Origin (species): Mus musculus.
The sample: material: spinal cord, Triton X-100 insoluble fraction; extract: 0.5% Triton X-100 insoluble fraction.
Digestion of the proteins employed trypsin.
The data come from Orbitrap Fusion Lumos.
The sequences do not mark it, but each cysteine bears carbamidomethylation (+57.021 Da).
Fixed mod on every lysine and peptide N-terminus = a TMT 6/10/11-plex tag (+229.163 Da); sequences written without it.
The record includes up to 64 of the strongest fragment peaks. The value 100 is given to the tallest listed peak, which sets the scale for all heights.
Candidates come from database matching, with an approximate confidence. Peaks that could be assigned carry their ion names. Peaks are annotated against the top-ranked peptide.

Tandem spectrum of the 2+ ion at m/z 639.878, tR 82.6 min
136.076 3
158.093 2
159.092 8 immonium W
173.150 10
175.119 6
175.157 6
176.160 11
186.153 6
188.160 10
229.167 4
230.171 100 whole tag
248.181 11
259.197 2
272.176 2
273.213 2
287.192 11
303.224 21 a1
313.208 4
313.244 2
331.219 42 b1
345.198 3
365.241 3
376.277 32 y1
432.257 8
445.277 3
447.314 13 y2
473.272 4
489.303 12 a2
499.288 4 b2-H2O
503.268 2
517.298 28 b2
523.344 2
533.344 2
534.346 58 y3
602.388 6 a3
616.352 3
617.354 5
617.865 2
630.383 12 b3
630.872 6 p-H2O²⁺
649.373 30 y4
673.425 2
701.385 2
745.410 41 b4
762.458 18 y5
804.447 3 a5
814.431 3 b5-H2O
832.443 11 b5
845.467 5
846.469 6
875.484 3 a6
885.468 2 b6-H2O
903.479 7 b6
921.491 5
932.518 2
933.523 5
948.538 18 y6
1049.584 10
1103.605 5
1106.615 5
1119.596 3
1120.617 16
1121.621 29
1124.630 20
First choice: TWLDSAK (near certain)
Modified residues: only the fixed ones | Monoisotopic mass: 1277.7385 Da | Source protein: Protein 4.1 (Epb41, P48193) | Protein positions: 264-270 | Precursor neutral mass: 1277.741 Da | Residues whose order the peaks leave open: none